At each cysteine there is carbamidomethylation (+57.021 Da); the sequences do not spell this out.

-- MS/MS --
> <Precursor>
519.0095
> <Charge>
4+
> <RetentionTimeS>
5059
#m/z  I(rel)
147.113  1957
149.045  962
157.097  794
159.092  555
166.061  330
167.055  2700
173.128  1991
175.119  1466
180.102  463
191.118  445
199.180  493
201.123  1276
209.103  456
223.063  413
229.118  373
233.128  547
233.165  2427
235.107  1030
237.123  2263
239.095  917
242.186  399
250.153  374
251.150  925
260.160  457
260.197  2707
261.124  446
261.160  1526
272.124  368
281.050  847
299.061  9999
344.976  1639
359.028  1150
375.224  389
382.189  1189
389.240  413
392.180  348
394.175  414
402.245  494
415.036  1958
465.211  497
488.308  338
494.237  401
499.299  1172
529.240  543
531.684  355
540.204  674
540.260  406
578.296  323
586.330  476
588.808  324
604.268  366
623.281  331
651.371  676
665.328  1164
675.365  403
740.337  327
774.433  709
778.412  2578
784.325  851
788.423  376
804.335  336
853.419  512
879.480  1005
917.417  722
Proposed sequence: MLHASEDLLM[Oxidation]QHYIDLK 99%
Modified residues: oxidation on M10
Bonds covered: 10 of 16
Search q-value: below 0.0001
Order taken from the database: M1-H3, A4-S5, E6-D7, L9-Q11
Ion assignments: 260.20 is y2, 147.11 is y1, 382.19 is b3, 784.33 is b7, 651.37 is y5, 529.24 is b13^3+, 540.26 is b5, 242.19 is y2-H2O, 375.22 is y3, 788.42 is y6, 488.31 is y4, 588.81 is y9^2+

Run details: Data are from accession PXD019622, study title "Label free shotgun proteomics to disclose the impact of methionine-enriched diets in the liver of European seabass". Organism of origin: Dicentrarchus labrax. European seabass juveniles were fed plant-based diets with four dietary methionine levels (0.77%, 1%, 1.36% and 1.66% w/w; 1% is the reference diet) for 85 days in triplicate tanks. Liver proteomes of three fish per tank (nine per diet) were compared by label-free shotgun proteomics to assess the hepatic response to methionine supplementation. Sample conditions: material: liver; time: 85 days of feeding. Peptides were produced with trypsin as the protease. Measurements were performed with Q Exactive as the instrument.